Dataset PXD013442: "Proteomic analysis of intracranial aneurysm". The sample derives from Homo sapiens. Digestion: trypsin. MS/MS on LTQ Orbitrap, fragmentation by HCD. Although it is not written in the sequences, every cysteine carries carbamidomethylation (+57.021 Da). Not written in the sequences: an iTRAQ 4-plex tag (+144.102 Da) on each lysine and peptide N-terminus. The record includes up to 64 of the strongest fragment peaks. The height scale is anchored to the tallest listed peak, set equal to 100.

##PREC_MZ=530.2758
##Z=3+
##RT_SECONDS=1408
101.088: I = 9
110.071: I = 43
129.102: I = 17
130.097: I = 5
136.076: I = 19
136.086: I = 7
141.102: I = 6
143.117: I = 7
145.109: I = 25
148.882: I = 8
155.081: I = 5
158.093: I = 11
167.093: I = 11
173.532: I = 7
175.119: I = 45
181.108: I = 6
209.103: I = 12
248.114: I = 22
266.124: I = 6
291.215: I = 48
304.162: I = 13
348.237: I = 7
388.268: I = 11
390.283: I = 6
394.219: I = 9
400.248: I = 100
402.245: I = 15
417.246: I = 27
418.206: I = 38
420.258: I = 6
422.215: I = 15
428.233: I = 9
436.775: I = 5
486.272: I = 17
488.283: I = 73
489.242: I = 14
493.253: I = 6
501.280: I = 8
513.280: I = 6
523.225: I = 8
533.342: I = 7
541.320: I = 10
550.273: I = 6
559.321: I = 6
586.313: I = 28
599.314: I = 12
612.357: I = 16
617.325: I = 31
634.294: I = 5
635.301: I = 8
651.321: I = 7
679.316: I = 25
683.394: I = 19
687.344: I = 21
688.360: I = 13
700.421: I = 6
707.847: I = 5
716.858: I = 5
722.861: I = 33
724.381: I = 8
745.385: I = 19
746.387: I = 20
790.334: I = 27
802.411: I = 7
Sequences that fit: {"ASDAEGDVAALNRR": "99%"}
Modifications: only the fixed ones
Chemical formula: C61[13C]3H109N22[15N]O24
Cleavages seen: 7 of 13
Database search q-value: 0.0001
Protein: Isoform 2 of Tropomyosin alpha-4 chain (TPM4, P67936-2)
Protein positions: 78-91
Species: Homo sapiens
Measured neutral mass: 1587.806 Da
Order not shown by the fragments: S2-D3, G6-D7, A9-R13
Peak assignments: y1 at 175.119; y6 at 700.421; y7²⁺ at 400.248; y9²⁺ at 486.272; y11²⁺ at 586.313; y13²⁺ at 687.344; b3 at 418.206; b4 at 489.242; b7 at 790.334; y1-NH3 at 158.093; y3-NH3 at 428.233; y4-NH3 at 541.320; y5-NH3 at 612.357; y6-NH3 at 683.394; intact tag at 145.109